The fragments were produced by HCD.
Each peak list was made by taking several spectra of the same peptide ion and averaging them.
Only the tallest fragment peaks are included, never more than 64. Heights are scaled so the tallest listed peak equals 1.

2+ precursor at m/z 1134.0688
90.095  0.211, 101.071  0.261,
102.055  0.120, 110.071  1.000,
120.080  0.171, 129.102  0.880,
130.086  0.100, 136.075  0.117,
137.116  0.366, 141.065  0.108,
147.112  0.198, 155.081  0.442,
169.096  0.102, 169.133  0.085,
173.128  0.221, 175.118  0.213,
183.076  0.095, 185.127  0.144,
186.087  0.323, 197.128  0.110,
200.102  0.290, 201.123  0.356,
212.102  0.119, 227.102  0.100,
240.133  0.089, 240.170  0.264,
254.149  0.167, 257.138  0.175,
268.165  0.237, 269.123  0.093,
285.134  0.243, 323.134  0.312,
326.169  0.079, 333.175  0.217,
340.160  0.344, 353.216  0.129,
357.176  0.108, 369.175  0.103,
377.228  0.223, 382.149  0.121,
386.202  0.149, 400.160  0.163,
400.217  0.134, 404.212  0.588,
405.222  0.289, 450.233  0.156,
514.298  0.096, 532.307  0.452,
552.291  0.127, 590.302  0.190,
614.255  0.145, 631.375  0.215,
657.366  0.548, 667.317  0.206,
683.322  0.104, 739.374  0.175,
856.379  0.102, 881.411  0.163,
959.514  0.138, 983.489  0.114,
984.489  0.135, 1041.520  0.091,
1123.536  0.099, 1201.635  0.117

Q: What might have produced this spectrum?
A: ANPGIHFDVDLEAQEVKAGEK (prob. 0.99)

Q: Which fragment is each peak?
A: 101.071 = Imm-Q; 102.055 = Imm-E; 110.071 = Imm-H; 120.080 = Imm-F; 129.102 = y1-H2O+; 130.086 = y1-NH3+; 147.112 = y1+; 186.087 = b2+; 268.165 = internal PGI; 269.123 = internal NPG; 323.134 = b4-NH3+; 333.175 = y3+; 340.160 = b4+; 357.176 = internal QEV; 386.202 = y4-H2O+; 400.160 = internal HFD; 404.212 = y4+; 405.222 = internal PGIH; 514.298 = y5-H2O+; 532.307 = y5+; 552.291 = internal PGIHF; 590.302 = b6+; 631.375 = y6+; 667.317 = internal PGIHFD; 959.514 = y9+; 984.489 = y18-NH3++; 1041.520 = y19++; 1201.635 = y11+

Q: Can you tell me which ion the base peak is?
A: What appears at m/z 110.071 is Imm-H, namely the immonium ion of histidine.

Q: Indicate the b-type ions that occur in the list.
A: b2, b4 and b6.